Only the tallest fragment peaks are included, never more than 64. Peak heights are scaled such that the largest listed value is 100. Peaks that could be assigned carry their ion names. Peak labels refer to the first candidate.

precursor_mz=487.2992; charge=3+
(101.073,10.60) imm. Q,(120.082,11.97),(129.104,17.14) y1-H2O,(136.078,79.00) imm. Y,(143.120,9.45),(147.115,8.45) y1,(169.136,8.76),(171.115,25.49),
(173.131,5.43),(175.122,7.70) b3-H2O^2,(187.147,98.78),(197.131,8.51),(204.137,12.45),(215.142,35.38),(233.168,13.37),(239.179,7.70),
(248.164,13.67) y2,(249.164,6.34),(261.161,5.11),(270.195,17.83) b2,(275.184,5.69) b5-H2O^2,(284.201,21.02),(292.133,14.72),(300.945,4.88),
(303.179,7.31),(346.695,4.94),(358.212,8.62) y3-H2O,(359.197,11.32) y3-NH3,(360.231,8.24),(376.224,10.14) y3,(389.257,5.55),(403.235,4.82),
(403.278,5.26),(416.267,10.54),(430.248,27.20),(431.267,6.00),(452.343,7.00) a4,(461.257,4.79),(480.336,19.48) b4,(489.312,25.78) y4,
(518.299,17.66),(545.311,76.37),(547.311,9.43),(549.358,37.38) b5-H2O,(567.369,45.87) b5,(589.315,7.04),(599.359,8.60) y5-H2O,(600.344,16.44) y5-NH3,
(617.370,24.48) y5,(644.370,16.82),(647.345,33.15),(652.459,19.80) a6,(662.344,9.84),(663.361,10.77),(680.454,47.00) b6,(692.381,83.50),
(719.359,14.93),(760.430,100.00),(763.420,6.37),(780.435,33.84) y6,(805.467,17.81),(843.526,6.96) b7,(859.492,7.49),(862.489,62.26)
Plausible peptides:
* RLPLSLYQIQTK (0.99)
PTMs: none | Calculated monoisotopic mass: 1458.8558 Da | Precursor mass error: +13.6 ppm | Explained intensity: 36% | Backbone bonds with an ion: 9 of 11 | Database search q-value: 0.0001 | Order taken from the database: R1-L2, P3-L4
Further peaks fit a co-eluting peptide: TIIEELTR (2+), giving 215.142 is b2, 389.257 is y3, 518.299 is y4, 647.345 is y5, 760.430 is y6

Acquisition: The sample: material: bacterial cells; medium: meat simulation medium; time: exponential growth phase. The proteins underwent trypsin digestion. The mass spectrometer used was Q Exactive HF-X, with HCD as the fragmentation method.